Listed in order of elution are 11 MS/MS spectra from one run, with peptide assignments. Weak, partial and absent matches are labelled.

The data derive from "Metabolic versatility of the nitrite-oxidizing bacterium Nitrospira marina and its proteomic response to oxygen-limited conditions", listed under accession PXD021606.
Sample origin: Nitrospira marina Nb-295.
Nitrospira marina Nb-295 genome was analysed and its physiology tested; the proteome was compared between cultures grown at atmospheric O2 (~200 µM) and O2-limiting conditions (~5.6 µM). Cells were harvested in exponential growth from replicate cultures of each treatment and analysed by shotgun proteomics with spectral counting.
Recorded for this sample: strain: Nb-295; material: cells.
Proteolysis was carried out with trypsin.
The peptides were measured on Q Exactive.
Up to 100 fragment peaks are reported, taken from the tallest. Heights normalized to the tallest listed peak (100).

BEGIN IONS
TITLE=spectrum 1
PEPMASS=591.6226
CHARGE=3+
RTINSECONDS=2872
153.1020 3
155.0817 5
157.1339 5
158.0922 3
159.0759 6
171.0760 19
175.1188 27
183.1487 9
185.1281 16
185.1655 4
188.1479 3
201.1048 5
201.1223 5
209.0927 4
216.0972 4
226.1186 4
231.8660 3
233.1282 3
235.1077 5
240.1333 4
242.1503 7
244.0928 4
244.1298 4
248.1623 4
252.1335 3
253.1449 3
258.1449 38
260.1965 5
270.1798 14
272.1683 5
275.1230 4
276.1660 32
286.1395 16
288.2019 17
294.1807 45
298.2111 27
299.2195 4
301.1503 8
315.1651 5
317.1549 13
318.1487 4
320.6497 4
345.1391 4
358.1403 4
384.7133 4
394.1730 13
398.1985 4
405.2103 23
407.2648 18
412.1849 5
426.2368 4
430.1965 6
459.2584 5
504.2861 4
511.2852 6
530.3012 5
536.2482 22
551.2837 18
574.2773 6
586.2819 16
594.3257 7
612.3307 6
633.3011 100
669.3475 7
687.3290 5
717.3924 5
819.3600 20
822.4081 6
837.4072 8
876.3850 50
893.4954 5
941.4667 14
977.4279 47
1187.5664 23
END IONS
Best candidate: VE[Carbamidomethyl]GKDPLTGGEPMETR (60%); else VEGK[Carbamidomethyl]DPLTGGEPMETR (10%)
Positional isomers that this scan does not fully resolve.
Labelled peaks under the best match:
* 175.1188 = y1+
* 276.1660 = y2+
* 405.2103 = y3+
* 536.2482 = y4+
* 633.3011 = y5+
* 317.1549 = y5++
* 819.3600 = y7+
* 876.3850 = y8+
* 977.4279 = y9+
* 1187.5664 = y11+
* 286.1395 = b2+
* 586.2819 = b5+
* 158.0922 = y1-NH3+
* 258.1449 = a2+
* 315.1651 = a3+
* 159.0759 = internal TG
* 216.0972 = internal TGG
* 244.0928 = internal E[Carbamidomethyl]G
* 244.1298 = internal KD
* 301.1503 = internal GKD
* 345.1391 = internal TGGE
* 358.1403 = internal EPM
* 426.2368 = internal PLTGG

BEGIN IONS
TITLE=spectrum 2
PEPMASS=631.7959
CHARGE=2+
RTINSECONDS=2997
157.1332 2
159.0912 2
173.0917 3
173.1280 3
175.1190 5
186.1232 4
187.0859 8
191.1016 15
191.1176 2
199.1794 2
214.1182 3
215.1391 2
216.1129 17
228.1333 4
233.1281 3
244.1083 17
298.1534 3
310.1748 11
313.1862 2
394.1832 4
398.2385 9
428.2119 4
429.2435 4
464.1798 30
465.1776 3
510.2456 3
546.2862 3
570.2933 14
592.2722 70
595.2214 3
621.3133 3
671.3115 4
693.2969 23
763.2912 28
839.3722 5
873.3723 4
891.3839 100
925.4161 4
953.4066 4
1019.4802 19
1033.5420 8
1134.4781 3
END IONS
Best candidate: GWKPSDPYYK plus a sodium ion in place of a proton (+21.982 Da), site not determined (40%)
Labelled peaks:
* 310.1748 = y2+
* 570.2933 = y4+
* 891.3839 = y7+
* 1019.4802 = y8+
* 510.2456 = y8++
* 244.1083 = b2+
* 693.2969 = b6+
* 953.4066 = b8+
* 873.3723 = y7-H2O+
* 216.1129 = a2+
* 925.4161 = a8+
* 313.1862 = internal KPS
* 159.0912 = immonium W

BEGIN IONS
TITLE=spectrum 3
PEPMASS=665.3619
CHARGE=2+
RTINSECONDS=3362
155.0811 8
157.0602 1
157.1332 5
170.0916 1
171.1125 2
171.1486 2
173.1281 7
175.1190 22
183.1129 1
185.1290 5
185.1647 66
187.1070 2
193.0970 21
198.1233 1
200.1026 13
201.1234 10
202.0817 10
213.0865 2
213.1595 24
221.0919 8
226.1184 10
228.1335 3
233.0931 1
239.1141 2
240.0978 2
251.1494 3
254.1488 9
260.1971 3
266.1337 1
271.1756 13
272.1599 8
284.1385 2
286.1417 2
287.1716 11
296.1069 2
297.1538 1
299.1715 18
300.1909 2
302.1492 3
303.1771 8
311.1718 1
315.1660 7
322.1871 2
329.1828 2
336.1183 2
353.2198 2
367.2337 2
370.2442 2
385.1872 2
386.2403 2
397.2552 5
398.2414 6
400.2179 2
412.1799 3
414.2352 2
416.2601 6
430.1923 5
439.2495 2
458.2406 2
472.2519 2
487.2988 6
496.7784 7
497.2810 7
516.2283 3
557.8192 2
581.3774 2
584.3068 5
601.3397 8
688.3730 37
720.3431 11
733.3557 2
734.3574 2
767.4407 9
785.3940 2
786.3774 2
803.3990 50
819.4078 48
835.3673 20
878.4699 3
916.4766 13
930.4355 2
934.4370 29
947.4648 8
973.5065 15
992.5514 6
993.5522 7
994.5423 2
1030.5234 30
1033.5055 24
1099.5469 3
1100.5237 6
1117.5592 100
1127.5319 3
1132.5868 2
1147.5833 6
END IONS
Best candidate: VLSGGLDSNALQR (99%)
Labelled peaks:
* 175.1190 = y1+
* 303.1771 = y2+
* 416.2601 = y3+
* 487.2988 = y4+
* 601.3397 = y5+
* 688.3730 = y6+
* 803.3990 = y7+
* 916.4766 = y8+
* 973.5065 = y9+
* 1030.5234 = y10+
* 1117.5592 = y11+
* 213.1595 = b2+
* 300.1909 = b3+
* 414.2352 = b5+
* 785.3940 = y7-H2O+
* 786.3774 = y7-NH3+
* 1099.5469 = y11-H2O+
* 1100.5237 = y11-NH3+
* 185.1647 = a2+
* 386.2403 = a5+
* 157.1332 = internal AL-CO
* 171.1125 = internal GL
* 173.1281 = internal LS-CO
* 183.1129 = internal LS-H2O
* 185.1290 = internal AL
* 201.1234 = internal LS
* 202.0817 = internal SN
* 228.1335 = internal GGL
* 286.1417 = internal GLD
* 299.1715 = internal NAL
* 315.1660 = internal LSGG
* 430.1923 = internal LDSN

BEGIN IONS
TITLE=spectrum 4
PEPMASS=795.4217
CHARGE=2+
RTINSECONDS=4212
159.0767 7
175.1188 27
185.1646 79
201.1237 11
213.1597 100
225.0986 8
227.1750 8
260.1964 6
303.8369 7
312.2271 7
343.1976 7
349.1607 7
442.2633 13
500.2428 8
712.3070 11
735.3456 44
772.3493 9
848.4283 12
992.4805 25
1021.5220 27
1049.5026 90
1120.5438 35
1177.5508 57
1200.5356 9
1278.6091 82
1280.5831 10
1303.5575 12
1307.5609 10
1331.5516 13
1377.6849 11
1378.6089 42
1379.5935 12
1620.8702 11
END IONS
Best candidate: VLVTGAGGSIGSE[Methyl]LC[Carbamidomethyl]R (85%)
Labelled peaks:
* 175.1188 = y1+
* 735.3456 = y6+
* 848.4283 = y7+
* 992.4805 = y9+
* 1049.5026 = y10+
* 1120.5438 = y11+
* 1177.5508 = y12+
* 1278.6091 = y13+
* 1377.6849 = y14+
* 213.1597 = b2+
* 312.2271 = b3+
* 185.1646 = a2+
* 159.0767 = internal TG
* 201.1237 = internal VT

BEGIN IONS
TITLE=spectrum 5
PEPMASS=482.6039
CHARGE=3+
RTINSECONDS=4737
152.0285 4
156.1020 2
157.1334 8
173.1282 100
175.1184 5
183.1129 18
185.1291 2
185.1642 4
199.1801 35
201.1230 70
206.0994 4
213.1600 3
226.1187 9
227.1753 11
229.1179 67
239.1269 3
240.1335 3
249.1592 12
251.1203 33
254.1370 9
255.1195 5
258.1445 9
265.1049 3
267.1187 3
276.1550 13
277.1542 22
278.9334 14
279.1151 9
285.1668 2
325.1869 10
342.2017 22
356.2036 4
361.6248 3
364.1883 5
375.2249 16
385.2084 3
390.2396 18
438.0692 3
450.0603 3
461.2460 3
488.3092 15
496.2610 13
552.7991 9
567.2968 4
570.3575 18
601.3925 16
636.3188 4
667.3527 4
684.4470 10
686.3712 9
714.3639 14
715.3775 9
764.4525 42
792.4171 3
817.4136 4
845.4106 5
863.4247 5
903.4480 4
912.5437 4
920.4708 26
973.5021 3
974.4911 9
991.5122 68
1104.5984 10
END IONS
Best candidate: IDLIAGARPNFMK (99%)
Labelled peaks:
* 636.3188 = y5+
* 792.4171 = y6+
* 920.4708 = y8+
* 991.5122 = y9+
* 496.2610 = y9++
* 1104.5984 = y10+
* 552.7991 = y10++
* 229.1179 = b2+
* 342.2017 = b3+
* 903.4480 = y8-NH3+
* 974.4911 = y9-NH3+
* 201.1230 = a2+
* 285.1668 = internal GAR
* 356.2036 = internal AGAR

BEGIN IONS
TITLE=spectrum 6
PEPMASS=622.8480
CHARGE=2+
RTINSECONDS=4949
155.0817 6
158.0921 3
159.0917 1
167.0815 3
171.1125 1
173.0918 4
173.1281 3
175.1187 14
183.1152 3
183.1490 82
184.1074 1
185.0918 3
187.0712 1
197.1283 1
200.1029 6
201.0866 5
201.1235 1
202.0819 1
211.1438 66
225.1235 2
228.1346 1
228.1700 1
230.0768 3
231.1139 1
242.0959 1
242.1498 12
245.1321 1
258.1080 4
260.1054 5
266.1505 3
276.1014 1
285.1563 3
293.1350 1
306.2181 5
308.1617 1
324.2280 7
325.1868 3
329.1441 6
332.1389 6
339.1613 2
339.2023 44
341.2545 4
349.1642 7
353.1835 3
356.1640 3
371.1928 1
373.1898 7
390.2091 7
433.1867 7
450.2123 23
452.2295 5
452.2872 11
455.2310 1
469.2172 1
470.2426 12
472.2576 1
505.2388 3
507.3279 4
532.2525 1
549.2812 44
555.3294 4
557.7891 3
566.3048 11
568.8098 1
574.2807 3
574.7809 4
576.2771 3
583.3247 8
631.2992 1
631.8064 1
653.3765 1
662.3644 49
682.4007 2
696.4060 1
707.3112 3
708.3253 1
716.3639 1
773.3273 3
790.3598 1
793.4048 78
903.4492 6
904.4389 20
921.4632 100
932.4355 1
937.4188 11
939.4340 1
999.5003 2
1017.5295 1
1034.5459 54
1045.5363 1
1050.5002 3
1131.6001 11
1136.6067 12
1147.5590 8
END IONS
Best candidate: LPIQMIVTC[Propionamide]R (90%)
Labelled peaks:
* 175.1187 = y1+
* 349.1642 = y2+
* 450.2123 = y3+
* 549.2812 = y4+
* 662.3644 = y5+
* 793.4048 = y6+
* 921.4632 = y7+
* 1034.5459 = y8+
* 1131.6001 = y9+
* 566.3048 = y9++
* 211.1438 = b2+
* 324.2280 = b3+
* 452.2872 = b4+
* 583.3247 = b5+
* 696.4060 = b6+
* 158.0921 = y1-NH3+
* 332.1389 = y2-NH3+
* 433.1867 = y3-NH3+
* 532.2525 = y4-NH3+
* 903.4492 = y7-H2O+
* 904.4389 = y7-NH3+
* 452.2295 = y7-H2O++
* 1017.5295 = y8-NH3+
* 557.7891 = y9-NH3++
* 306.2181 = b3-H2O+
* 183.1490 = a2+
* 555.3294 = a5+
* 173.1281 = internal VT-CO
* 201.1235 = internal VT
* 242.1498 = internal IQ
* 245.1321 = internal MI
* 260.1054 = internal QM
* 276.1014 = internal TC[Propionamide]
* 339.2023 = internal PIQ
* 373.1898 = internal IQM
* 470.2426 = internal PIQM
* 472.2576 = internal QMIV

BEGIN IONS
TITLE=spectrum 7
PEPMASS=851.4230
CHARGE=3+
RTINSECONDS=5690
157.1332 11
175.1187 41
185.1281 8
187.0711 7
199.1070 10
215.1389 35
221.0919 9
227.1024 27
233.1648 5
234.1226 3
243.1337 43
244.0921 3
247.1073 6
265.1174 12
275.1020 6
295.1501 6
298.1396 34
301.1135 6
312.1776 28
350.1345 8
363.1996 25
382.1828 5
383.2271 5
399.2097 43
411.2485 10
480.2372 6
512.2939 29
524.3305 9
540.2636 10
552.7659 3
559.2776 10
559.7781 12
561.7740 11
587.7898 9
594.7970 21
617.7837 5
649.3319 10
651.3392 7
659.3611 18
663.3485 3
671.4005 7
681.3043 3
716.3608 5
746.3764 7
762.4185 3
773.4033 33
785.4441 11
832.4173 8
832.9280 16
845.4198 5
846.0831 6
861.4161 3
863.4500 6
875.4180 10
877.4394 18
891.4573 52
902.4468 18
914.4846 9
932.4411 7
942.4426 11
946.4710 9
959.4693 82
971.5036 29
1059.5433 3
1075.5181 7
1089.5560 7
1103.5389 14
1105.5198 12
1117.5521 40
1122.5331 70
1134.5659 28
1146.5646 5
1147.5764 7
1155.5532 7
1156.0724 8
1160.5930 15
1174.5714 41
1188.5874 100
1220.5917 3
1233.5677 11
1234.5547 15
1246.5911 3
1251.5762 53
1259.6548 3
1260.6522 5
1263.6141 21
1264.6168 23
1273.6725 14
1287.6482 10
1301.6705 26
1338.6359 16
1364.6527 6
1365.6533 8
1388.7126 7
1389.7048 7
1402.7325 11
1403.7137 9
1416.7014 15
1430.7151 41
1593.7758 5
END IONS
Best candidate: LESYR[Methyl]VEPEAIEYGENFISHR (55%); else LESYRVE[Methyl]PEAIEYGENFISHR (20%); else LESYRVEPE[Methyl]AIEYGENFISHR (10%)
Positional isomers that this scan does not fully resolve.
Labelled peaks under the best match:
* 175.1187 = y1+
* 312.1776 = y2+
* 399.2097 = y3+
* 512.2939 = y4+
* 659.3611 = y5+
* 773.4033 = y6+
* 902.4468 = y7+
* 959.4693 = y8+
* 480.2372 = y8++
* 1122.5331 = y9+
* 561.7740 = y9++
* 1251.5762 = y10+
* 1364.6527 = y11+
* 1155.5532 = y19++
* 243.1337 = b2+
* 663.3485 = b5+
* 762.4185 = b6+
* 891.4573 = b7+
* 1117.5521 = b9+
* 559.2776 = b9++
* 1188.5874 = b10+
* 594.7970 = b10++
* 1301.6705 = b11+
* 651.3392 = b11++
* 1430.7151 = b12+
* 1593.7758 = b13+
* 295.1501 = y2-NH3+
* 382.1828 = y3-NH3+
* 942.4426 = y8-NH3+
* 552.7659 = y9-H2O++
* 1233.5677 = y10-H2O+
* 1234.5547 = y10-NH3+
* 617.7837 = y10-NH3++
* 1103.5389 = y18-NH3++
* 1146.5646 = y19-H2O++
* 215.1389 = a2+
* 1089.5560 = a9+
* 1160.5930 = a10+
* 1273.6725 = a11+
* 845.4198 = parent-H2O+++
* 157.1332 = internal AI-CO
* 185.1281 = internal AI
* 187.0711 = internal GE
* 199.1070 = internal EP-CO
* 221.0919 = internal YG
* 227.1024 = internal EP
* 244.0921 = internal EN
* 298.1396 = internal PEA
* 301.1135 = internal GEN
* 350.1345 = internal EYG
* 540.2636 = internal PEAIE
* 559.7781 = b9++ isotope
* 1365.6533 = y11+ isotope

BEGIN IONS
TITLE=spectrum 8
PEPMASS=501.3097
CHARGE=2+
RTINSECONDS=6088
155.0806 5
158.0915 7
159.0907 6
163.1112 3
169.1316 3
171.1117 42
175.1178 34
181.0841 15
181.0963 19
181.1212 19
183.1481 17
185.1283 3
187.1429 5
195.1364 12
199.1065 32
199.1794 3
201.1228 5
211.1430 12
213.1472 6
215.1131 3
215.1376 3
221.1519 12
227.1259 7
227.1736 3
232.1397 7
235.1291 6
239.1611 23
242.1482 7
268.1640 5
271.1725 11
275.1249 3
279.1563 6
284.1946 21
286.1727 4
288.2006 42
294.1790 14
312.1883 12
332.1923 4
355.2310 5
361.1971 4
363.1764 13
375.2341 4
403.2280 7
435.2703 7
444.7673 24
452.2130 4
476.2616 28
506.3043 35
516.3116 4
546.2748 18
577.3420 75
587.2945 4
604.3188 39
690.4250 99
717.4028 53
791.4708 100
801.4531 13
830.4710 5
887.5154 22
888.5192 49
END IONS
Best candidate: LAVLQLMGR picked at isotope +1 (90%)
Labelled peaks:
* 175.1178 = y1+
* 232.1397 = y2+
* 363.1764 = y3+
* 476.2616 = y4+
* 604.3188 = y5+
* 717.4028 = y6+
* 887.5154 = y8+
* 185.1283 = b2+
* 284.1946 = b3+
* 158.0915 = y1-NH3+
* 215.1131 = y2-NH3+
* 587.2945 = y5-NH3+
* 355.2310 = internal LQL
* 888.5192 = y8+ isotope

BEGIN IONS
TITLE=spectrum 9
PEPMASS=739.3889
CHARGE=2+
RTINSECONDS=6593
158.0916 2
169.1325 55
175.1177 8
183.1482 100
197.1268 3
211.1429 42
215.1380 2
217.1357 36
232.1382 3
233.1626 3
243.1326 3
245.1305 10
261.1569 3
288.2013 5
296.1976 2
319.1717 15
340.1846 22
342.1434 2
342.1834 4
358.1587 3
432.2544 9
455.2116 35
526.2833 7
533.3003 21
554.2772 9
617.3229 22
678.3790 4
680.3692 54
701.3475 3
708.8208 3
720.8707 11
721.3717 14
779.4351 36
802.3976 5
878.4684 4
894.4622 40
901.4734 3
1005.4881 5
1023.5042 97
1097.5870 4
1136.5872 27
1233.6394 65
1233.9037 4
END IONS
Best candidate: LMPIEDVFTISGR (99%)
Labelled peaks:
* 175.1177 = y1+
* 232.1382 = y2+
* 319.1717 = y3+
* 432.2544 = y4+
* 533.3003 = y5+
* 680.3692 = y6+
* 779.4351 = y7+
* 894.4622 = y8+
* 1023.5042 = y9+
* 1136.5872 = y10+
* 1233.6394 = y11+
* 617.3229 = y11++
* 245.1305 = b2+
* 342.1834 = b3+
* 158.0916 = y1-NH3+
* 1005.4881 = y9-H2O+
* 217.1357 = a2+
* 183.1482 = internal PI-CO
* 197.1268 = internal TI-H2O
* 211.1429 = internal PI
* 215.1380 = internal TI
* 243.1326 = internal IE
* 340.1846 = internal PIE
* 358.1587 = internal IED
* 455.2116 = internal PIED
* 554.2772 = internal PIEDV
* 701.3475 = internal PIEDVF

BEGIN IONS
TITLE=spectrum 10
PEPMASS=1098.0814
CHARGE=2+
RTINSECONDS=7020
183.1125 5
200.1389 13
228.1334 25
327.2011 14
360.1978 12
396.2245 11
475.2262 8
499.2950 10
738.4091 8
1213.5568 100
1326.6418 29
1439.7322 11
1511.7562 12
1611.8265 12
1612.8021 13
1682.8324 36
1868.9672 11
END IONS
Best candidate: unknown

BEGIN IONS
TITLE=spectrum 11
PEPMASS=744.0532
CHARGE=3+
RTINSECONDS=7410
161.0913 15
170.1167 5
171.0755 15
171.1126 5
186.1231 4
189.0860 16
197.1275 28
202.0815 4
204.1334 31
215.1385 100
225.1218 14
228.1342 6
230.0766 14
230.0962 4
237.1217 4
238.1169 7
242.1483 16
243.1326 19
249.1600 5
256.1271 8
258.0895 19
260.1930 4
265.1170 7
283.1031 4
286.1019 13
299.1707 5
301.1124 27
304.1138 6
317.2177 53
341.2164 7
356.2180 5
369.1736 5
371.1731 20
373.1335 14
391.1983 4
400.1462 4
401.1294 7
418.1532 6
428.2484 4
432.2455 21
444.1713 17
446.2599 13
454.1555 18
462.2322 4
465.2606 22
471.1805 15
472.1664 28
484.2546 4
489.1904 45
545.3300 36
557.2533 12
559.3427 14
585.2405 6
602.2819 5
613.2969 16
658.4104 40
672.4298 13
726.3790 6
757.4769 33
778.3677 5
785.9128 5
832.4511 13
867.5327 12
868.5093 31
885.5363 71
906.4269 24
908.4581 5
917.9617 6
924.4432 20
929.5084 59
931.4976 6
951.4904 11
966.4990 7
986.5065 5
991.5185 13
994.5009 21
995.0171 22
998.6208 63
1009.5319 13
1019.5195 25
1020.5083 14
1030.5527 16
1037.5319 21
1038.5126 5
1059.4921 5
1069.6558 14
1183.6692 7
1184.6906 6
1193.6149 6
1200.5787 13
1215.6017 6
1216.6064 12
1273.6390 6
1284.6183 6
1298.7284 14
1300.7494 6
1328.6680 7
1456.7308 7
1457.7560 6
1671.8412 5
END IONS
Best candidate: unassigned